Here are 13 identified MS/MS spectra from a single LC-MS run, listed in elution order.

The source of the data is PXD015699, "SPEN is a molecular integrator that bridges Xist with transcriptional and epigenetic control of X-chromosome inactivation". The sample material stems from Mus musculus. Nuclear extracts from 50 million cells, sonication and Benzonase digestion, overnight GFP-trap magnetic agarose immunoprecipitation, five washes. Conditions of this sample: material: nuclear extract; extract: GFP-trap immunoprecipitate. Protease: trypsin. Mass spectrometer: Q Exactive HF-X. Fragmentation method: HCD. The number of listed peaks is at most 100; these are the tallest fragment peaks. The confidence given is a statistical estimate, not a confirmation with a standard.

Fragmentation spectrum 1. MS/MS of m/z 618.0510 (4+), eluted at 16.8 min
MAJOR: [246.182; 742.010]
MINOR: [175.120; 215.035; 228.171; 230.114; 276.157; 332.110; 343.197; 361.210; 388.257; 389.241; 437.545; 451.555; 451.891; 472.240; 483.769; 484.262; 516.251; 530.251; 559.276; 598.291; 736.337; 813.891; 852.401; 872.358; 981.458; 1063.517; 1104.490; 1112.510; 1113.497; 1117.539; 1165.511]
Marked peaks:
* 246.182 = y2 +VK
* 361.210 = y3 +D
* 852.401 = y8
* 1117.539 = y11 +PPA
* 559.276 = y11^2+
* 813.891 = y15^2+
* 530.251 = b10^2+
* 451.555 = b12^3+ +HR
* 1112.510 = b21^2+
* 742.010 = b21^3+
* 228.171 = y2-18
* 343.197 = y3-18
* 472.240 = y4-18
* 332.110 = internal SED
* 451.891 = b12^3+ isotope
Hits:
* GRRGSQNSSEHRPPASSTSEDVK (90%)
Calculated mass: 2468.1752 Da

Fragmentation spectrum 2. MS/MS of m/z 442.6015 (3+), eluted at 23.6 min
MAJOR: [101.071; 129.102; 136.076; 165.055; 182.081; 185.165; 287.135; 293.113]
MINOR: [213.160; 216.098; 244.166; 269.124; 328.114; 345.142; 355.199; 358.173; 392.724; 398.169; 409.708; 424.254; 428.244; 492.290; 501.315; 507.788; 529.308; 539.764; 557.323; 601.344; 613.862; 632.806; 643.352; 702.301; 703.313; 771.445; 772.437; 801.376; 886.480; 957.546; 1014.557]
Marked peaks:
* 529.308 = y4
* 643.352 = y5 +N
* 771.445 = y6 +K
* 957.546 = y8 +SV
* 1014.557 = y9 +G
* 507.788 = y9^2+
* 557.323 = y10^2+ +V
* 613.862 = y11^2+ +L
* 213.160 = b2 +VL
* 129.102 = y1-18
* 185.165 = a2
Hits:
* VLVGSVKNPERK (99%)
Calculated mass: 1324.7827 Da

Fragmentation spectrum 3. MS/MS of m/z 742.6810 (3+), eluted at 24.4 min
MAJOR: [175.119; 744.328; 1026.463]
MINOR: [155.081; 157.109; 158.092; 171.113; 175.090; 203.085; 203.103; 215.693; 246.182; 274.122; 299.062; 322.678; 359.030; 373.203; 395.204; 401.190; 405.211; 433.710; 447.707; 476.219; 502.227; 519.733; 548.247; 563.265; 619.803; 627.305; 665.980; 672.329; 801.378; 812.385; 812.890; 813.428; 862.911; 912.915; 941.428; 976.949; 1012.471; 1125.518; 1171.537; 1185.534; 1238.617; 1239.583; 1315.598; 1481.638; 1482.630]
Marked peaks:
* 175.119 = y1 +R
* 322.678 = y5^2+
* 373.203 = y6^2+ +T
* 812.385 = y15^2+
* 862.911 = y16^2+ +T
* 502.227 = b4
* 447.707 = b8^2+
* 476.219 = b9^2+ +G
* 519.733 = b10^2+ +S
* 548.247 = b11^2+ +G
* 1481.638 = b14 +WAE
* 1026.463 = b19^2+
* 157.109 = y1-18
* 158.092 = y1-17
* 1315.598 = y12-17
* 203.103 = a2
* 812.890 = y15^2+ isotope
* 1482.630 = b14 isotope
Hits:
* TERDTPGHGSGWAETPRTDR (90%)
Calculated mass: 2225.0210 Da

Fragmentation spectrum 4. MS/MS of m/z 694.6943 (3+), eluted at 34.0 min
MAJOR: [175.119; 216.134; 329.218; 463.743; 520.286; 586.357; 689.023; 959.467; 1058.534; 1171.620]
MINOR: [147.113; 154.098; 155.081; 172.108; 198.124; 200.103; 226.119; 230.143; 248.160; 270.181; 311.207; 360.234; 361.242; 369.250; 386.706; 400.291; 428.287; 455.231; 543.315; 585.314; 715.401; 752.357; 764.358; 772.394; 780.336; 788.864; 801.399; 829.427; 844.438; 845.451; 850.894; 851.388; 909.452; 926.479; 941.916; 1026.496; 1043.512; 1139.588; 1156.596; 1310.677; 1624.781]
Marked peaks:
* 175.119 = y1 +R
* 230.143 = y4^2+ +AGR
* 386.706 = y7^2+ +PSE
* 829.427 = y8 +G
* 926.479 = y9 +P
* 463.743 = y9^2+
* 520.286 = y10^2+ +L
* 585.314 = y16^3+
* 200.103 = b2 +QA
* 1043.512 = b9
* 1156.596 = b10 +L
* 1310.677 = b12 +PG
* 909.452 = y9-17
* 455.231 = y9-17^2+
* 172.108 = a2
* 689.023 = parent-17^3+
* 155.081 = internal PG
Hits:
* QAENTRTLELPGPSEAGRR (90%)
Calculated mass: 2081.0614 Da
Probable co-eluting peptide: SKLVDEEPQLTK [z=2] - y1 147.113, b2 216.134, y2 248.160, b3 329.218, y3 361.242, b4 428.287, b5 543.315, y5 586.357, y6 715.401, b7 801.399, y7 844.438, y8 959.467, y9 1058.534, b10 1139.588, y10 1171.620

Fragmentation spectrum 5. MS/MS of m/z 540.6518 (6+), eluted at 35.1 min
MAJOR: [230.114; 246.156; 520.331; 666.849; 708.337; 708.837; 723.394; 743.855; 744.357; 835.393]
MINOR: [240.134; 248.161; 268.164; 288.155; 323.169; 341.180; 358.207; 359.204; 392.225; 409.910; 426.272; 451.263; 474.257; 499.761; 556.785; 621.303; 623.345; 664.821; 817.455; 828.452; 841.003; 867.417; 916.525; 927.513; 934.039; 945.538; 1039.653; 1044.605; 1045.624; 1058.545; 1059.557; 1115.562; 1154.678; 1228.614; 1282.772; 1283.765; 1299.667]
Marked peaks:
* 248.161 = y2 +TK
* 474.257 = y4 +PE
* 1039.653 = y9
* 520.331 = y9^2+
* 1154.678 = y10 +D
* 1282.772 = y11 +K
* 841.003 = y15^2+
* 934.039 = y17^2+ +SV
* 230.114 = b2 +TQ
* 358.207 = b3 +K
* 392.225 = b11^3+
* 341.180 = b3-17
* 1283.765 = y11 isotope
Hits:
* TQKPPQKPAPTVVSVTPTVKDPLVKKPETK (90%)
Calculated mass: 3237.8700 Da

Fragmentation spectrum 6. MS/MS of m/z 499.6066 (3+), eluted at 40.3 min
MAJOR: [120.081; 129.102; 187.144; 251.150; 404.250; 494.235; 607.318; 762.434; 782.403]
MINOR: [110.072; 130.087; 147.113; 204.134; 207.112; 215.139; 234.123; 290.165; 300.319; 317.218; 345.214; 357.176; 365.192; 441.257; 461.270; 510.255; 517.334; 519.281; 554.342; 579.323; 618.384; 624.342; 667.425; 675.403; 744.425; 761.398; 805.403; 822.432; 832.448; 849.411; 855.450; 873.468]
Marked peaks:
* 147.113 = y1 +K
* 204.134 = y2 +G
* 317.218 = y3 +L
* 404.250 = y4 +S
* 517.334 = y5 +L
* 618.384 = y6 +T
* 675.403 = y7 +G
* 762.434 = y8 +S
* 251.150 = b2 +LH
* 365.192 = b3 +N
* 494.235 = b4 +E
* 607.318 = b5 +L
* 129.102 = y1-18
* 130.087 = y1-17
* 744.425 = y8-18
* 873.468 = y9-17
* 579.323 = a5
* 187.144 = internal TL-28
* 215.139 = internal TL
* 357.176 = internal NEL
* 110.072 = imm(H)
Hits:
* LHNELQSGTLSLGK (99%)
Calculated mass: 1495.7995 Da

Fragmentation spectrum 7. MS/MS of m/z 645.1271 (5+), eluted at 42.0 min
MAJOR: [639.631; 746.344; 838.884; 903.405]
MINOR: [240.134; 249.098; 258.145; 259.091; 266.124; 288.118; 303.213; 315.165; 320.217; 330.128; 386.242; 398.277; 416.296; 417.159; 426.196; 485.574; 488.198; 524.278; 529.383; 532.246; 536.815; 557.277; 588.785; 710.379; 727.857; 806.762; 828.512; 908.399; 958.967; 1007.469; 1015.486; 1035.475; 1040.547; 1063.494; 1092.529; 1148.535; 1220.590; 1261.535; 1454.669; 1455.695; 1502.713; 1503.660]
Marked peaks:
* 524.278 = y4
* 710.379 = y6 +SV
* 1092.529 = y10
* 1220.590 = y11 +Q
* 727.857 = y13^2+ +PH
* 485.574 = y13^3+
* 958.967 = y17^2+
* 266.124 = b2 +HQ
* 908.399 = b8
* 1007.469 = b9 +V
* 249.098 = b2-17
Hits:
* HQPESESLVGKIPDHLPHQSASHSVTTFR (90%)
Calculated mass: 3220.6014 Da

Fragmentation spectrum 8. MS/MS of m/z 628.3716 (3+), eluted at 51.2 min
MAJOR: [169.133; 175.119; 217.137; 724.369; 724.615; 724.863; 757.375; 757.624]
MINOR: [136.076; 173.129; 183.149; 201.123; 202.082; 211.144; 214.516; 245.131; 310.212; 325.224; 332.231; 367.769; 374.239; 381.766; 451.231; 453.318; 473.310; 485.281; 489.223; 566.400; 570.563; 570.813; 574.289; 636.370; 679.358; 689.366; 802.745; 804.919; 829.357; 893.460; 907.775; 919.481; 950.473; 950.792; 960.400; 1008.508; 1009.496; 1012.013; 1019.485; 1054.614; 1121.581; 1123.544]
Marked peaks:
* 374.239 = y3 +NLK
* 473.310 = y4 +V
* 636.370 = y5 +Y
* 893.460 = y7 +QE
* 1008.508 = y8 +D
* 1121.581 = y9 +L
* 453.318 = b4
* 332.231 = b6^2+ +PL
* 381.766 = b7^2+ +V
* 136.076 = imm(Y)
Hits:
* KKPVPLVLDQEYVNLK (90%)
Calculated mass: 1882.0928 Da

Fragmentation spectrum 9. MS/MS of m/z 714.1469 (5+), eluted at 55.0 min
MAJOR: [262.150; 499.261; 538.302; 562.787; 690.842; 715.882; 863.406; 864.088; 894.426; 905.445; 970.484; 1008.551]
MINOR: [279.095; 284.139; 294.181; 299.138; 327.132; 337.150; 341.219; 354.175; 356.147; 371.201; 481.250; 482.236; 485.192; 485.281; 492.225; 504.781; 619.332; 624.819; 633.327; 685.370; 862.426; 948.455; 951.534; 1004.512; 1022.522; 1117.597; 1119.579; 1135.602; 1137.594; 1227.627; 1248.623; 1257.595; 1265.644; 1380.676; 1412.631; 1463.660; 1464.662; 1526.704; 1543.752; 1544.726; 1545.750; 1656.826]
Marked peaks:
* 294.181 = y2 +FK
* 538.302 = y4 +PF
* 951.534 = y8
* 1008.551 = y9 +G
* 504.781 = y9^2+
* 1137.594 = y10 +E
* 1265.644 = y11 +Q
* 633.327 = y11^2+
* 1380.676 = y12 +D
* 690.842 = y12^2+
* 1543.752 = y13 +Y
* 1656.826 = y14 +L
* 970.484 = y16^2+ +PW
* 371.201 = b3 +NQK
* 499.261 = b4 +Q
* 492.225 = b8^2+
* 1526.704 = b13
* 1119.579 = y10-18
* 1248.623 = y11-17
* 624.819 = y11-17^2+
* 354.175 = b3-17
* 481.250 = b4-18
* 482.236 = b4-17
* 279.095 = internal YD
* 284.139 = internal PW
* 356.147 = internal PEE
Hits:
* NQKQPEEEAENTKTPWLYDQEGGVEKPFFK (90%)
Calculated mass: 3565.7001 Da

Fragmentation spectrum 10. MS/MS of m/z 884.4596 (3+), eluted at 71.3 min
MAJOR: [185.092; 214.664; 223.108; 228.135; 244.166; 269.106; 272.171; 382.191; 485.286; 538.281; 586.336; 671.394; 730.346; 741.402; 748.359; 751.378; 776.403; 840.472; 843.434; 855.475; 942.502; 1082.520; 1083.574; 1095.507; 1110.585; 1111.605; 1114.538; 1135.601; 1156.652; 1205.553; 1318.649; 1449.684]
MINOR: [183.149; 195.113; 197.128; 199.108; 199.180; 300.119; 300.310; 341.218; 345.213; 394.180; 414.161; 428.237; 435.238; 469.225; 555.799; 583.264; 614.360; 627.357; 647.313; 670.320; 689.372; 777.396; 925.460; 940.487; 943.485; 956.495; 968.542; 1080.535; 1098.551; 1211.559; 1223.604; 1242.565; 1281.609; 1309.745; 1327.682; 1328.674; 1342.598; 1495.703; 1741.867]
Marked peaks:
* 272.171 = y2 +PR
* 627.357 = y6
* 741.402 = y7 +N
* 840.472 = y8 +V
* 1083.574 = y10 +DK
* 1309.745 = y12 +II
* 1741.867 = y16
* 1135.601 = y21^2+
* 269.106 = b2 +MH
* 382.191 = b3 +L
* 469.225 = b4 +S
* 583.264 = b5 +N
* 1082.520 = b10
* 1211.559 = b11 +E
* 1342.598 = b12 +M
Hits:
* MHLSNTLLDGEMIIDKVNGQAVPR (99%)
Calculated mass: 2650.3571 Da

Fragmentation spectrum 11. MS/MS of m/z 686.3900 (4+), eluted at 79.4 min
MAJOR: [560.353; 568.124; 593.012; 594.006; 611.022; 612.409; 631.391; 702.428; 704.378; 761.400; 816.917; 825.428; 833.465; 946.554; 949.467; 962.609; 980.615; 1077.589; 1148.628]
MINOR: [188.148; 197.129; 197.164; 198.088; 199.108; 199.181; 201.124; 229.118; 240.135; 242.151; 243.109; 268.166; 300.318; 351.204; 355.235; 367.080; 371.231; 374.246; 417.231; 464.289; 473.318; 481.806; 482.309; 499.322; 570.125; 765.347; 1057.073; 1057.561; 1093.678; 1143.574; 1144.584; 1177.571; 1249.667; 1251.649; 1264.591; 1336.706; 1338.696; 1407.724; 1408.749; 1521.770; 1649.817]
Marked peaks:
* 374.246 = y3 +ARK
* 473.318 = y4 +V
* 560.353 = y5 +S
* 631.391 = y6 +A
* 702.428 = y7 +A
* 833.465 = y8 +M
* 417.231 = y8^2+
* 946.554 = y9 +L
* 1077.589 = y10 +M
* 1148.628 = y11 +A
* 1249.667 = y12 +T
* 1336.706 = y13 +S
* 1407.724 = y14 +A
* 704.378 = y14^2+
* 1521.770 = y15 +N
* 761.400 = y15^2+
* 1649.817 = y16 +Q
* 825.428 = y16^2+
* 499.322 = b5
* 612.409 = b6 +L
* 355.235 = b7^2+ +P
* 980.615 = b10 +VAT
* 1093.678 = b11 +I
* 816.917 = y16-17^2+
* 1057.073 = y21-18^2+
* 1057.561 = y21-17^2+
* 962.609 = b10-18
* 481.806 = b10-18^2+
* 197.129 = internal PV
* 201.124 = internal TV
* 242.151 = internal IQ
* 243.109 = internal QN
* 268.166 = internal PVA
* 371.231 = internal GTVL
Hits:
* LKGTVLPVATIQNASTAMLMAASVARK (99%)
Calculated mass: 2741.5296 Da

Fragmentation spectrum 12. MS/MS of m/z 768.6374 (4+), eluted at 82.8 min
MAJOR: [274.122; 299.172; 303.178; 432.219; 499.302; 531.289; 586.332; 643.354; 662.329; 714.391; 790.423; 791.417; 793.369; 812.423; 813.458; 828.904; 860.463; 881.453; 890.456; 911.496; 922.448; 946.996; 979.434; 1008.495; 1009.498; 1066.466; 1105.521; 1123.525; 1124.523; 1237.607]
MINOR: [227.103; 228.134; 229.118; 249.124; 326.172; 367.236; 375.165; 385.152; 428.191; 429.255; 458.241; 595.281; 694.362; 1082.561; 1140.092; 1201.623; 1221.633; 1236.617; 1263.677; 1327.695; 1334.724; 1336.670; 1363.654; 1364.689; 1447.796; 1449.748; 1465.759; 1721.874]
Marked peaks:
* 303.178 = y2 +QR
* 432.219 = y3 +E
* 531.289 = y4 +V
* 662.329 = y5 +M
* 793.369 = y6 +M
* 979.434 = y8 +GE
* 1066.466 = y9 +S
* 890.456 = b17^2+
* 946.996 = b18^2+ +L
* 1140.092 = b22^2+
* 428.191 = b4-18
* 881.453 = b17-18^2+
* 299.172 = internal QVA
* 458.241 = internal ASWL
Hits:
* TASWLAAELSKEGHQVALLSGEMMVEQR (90%)
Calculated mass: 3070.5216 Da

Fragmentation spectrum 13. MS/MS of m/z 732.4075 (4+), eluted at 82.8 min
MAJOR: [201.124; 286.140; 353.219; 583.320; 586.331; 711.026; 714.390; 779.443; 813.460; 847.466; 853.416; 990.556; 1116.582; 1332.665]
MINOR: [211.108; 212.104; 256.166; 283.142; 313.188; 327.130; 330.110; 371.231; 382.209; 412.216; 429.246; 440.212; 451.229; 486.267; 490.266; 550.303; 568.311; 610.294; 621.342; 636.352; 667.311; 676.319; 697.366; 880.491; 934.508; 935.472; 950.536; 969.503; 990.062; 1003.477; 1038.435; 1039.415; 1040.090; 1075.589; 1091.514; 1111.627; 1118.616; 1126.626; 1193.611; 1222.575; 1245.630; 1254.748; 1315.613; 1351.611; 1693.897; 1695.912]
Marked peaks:
* 429.246 = y4
* 486.267 = y5 +G
* 583.320 = y6 +P
* 779.443 = y8 +PV
* 880.491 = y9 +T
* 1126.626 = y11 +FV
* 847.466 = y16^2+
* 990.062 = y19^2+ +ATL
* 286.140 = b3 +EVG
* 412.216 = y4-17
* 211.108 = b2-18
* 201.124 = a2
* 283.142 = internal APN
* 327.130 = internal PDN
* 382.209 = internal PNAV
* 440.212 = internal LPDN
* 451.229 = internal PAPNA
* 550.303 = internal PAPNAV
* 568.311 = internal PDNIK
* 990.556 = y19^2+ isotope
Hits:
* EVGIPAPNAVATLPDNIKFVTPVPGPQGK (90%)
Calculated mass: 2925.5964 Da